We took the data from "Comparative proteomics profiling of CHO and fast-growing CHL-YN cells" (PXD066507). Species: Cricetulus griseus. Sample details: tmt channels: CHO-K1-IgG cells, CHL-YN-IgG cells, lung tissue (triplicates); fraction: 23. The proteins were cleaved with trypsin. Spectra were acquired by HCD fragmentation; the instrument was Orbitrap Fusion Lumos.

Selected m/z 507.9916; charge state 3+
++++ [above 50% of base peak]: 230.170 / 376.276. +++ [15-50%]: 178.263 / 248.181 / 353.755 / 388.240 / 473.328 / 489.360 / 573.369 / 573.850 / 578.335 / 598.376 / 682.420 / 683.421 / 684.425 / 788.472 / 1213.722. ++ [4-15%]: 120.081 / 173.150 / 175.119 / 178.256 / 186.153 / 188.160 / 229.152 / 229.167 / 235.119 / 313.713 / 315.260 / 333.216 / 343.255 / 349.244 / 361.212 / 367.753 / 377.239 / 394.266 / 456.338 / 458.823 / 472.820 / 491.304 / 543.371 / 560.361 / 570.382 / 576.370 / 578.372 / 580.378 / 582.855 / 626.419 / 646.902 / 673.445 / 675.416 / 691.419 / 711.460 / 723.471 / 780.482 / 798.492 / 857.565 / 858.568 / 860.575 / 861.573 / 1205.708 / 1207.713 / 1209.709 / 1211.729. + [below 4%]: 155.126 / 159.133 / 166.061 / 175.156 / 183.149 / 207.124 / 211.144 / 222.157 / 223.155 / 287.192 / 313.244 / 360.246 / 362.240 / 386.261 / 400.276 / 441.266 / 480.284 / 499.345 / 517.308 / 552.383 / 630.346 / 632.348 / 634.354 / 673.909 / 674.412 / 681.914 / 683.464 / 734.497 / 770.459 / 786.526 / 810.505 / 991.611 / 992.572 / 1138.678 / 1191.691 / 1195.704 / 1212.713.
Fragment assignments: y1 376.276 | y2 491.304 | y3 578.335 | y4 691.419 | y5 788.472 | y6^2 573.369 | b1 377.239 | b2 734.497 | b2^2 367.753 | b4^2 472.820 | b6^2 573.850 | y5-H2O 770.459 | a1 349.244 | imm. F 120.081 | tag ion 230.170
Best hit: [TMT6plex]-FK[TMT6plex]PLSDK[TMT6plex] (prob. 99%)
Elemental formula: C63[13C]12H123N12[15N]3O17
Error: -0.3 ppm
Bonds covered: 6 of 6
Observed mass: 1520.953 Da
Residues the ladder does not order: none